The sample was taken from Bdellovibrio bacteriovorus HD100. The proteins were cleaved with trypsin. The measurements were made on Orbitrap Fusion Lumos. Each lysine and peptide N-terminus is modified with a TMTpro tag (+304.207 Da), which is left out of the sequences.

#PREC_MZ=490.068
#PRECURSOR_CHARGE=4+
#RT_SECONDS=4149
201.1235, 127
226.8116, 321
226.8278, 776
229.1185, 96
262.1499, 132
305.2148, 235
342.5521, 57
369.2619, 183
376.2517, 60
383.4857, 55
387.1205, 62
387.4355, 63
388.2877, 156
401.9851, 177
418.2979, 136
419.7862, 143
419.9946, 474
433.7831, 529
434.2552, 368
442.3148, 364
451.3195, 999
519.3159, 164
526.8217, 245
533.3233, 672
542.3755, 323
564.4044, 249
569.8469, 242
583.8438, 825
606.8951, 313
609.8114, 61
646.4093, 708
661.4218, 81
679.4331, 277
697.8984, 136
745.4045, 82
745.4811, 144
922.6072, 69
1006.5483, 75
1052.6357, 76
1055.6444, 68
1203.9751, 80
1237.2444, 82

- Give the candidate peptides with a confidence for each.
  EVLVESLKK (prob. 99%)

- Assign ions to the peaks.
  451.3195 y1
646.4093 b3
533.3233 b2
434.2552 b1
442.3148 y2^2+
542.3755 y4^2+
606.8951 y5^2+
305.2148 cleaved tag
745.4811 b4

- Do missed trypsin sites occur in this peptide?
  1 left uncut: after K8.

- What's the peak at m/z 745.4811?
  The ion observed at m/z 745.4811 is b4. It represents the first 4 residues (EVLV), charge 1+.